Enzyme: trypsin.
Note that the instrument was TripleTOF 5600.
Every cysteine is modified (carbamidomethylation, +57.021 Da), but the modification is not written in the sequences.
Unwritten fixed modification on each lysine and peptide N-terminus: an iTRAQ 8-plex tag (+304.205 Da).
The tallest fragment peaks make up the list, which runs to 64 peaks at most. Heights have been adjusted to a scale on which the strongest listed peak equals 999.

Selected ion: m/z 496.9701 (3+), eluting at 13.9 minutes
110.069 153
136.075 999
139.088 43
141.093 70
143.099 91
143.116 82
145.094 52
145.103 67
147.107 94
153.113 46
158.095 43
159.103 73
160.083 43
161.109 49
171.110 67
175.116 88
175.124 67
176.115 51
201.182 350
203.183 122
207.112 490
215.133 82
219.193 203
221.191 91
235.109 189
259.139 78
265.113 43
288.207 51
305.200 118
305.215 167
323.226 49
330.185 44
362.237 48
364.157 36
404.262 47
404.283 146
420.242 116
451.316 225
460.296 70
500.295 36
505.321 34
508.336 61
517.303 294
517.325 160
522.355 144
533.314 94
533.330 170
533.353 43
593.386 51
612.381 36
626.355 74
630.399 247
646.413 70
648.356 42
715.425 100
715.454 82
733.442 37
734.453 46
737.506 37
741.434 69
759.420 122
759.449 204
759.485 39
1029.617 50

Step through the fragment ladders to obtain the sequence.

Precursor (3+) at m/z 496.9701: neutral mass 1487.888 Da.

y ions in order from the C-terminus, measured from water plus a proton (19.018):
y1 451.316: +432.298 = K(+304.21)
y2 522.355: +71.039 = A
y3 593.386: +71.031 = A
From the final y ion to the full peptide (MH+): 895.51 = a gap, not read here

b ladder from the N-terminus, baseline proton = 1.007:
b1 404.283: +403.276 = V with the terminal +304.21
b2 533.330: +129.047 = E
b3 646.413: +113.083 = L/I
b4 733.442: +87.029 = S

b 733.442 plus y 593.386 differs from the neutral mass plus two protons by 163.08 = Y

The peptide that matches is VEISYAAK, with a calculated mass of 1487.881 Da. The mass differences alone cannot distinguish L from I.

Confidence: very high, 99%
Fragment ions:
ion	m/z
imm. Y	136.075
y1	451.316
b2	533.330
whole tag	305.215
b1	404.283
y2	522.355
b4-H2O	715.425
b3	646.413
y3	593.386
b4	733.442
a2	505.321